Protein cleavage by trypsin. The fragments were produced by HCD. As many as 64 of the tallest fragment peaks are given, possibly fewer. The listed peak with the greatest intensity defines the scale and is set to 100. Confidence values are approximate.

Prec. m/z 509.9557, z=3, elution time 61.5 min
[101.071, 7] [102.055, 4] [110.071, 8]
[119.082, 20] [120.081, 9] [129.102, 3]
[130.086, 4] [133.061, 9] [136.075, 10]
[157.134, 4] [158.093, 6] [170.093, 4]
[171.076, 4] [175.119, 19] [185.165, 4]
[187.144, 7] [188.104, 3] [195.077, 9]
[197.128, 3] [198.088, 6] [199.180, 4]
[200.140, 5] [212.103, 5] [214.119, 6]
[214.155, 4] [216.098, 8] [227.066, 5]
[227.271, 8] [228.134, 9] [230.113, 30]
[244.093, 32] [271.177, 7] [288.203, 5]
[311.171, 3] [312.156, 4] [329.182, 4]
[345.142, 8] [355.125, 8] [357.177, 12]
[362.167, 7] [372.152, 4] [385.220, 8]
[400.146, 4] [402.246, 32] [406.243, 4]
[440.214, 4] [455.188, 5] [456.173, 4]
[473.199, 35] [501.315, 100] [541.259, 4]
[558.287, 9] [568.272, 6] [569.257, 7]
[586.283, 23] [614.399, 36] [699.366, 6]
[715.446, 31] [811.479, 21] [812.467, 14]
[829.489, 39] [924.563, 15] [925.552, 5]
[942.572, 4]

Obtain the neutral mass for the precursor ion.
1526.845 Da, from (m/z − 1.00728) × 3.

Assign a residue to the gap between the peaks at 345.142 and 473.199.
For a gap of 128.057, the match is glutamine (Q), with residue mass 128.059.

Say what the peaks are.
101.071 immonium Q | 158.093 y1-NH3 | 175.119 y1 | 188.104 internal-NT-CO | 198.088 internal-NT-H2O | 200.140 internal-LN-CO | 212.103 b2-H2O | 214.119 internal-VN | 216.098 internal-NT | 228.134 internal-LN | 230.113 b2 | 244.093 internal-QD | 271.177 y2-NH3 | 288.203 y2 | 311.171 internal-LNT-H2O | 329.182 internal-LNT | 345.142 b3 | 357.177 internal-DQI | 372.152 internal-QDQ | 385.220 y3-NH3 | 402.246 y3 | 406.243 y7-H2O++ | 455.188 b4-H2O | 456.173 b4-NH3 | 473.199 b4 | 501.315 y4 | 558.287 a5 | 568.272 b5-H2O | 569.257 b5-NH3 | 586.283 b5 | 614.399 y5 | 699.366 b6 | 715.446 y6 | 811.479 y7-H2O | 812.467 y7-NH3 | 829.489 y7 | 924.563 y8-H2O | 925.552 y8-NH3 | 942.572 y8

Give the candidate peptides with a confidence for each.
1. TQDQILNTLVNLR, firm

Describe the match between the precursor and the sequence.
The theoretical value, m/z 509.9545, yields a relative error of +2.4 ppm.

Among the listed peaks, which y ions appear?
y1, y2, y3, y4, y5, y6, y7 and y8.

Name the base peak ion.
It is y4 at m/z 501.315: the last 4 residues (VNLR), charge 1+.

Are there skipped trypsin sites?
Zero.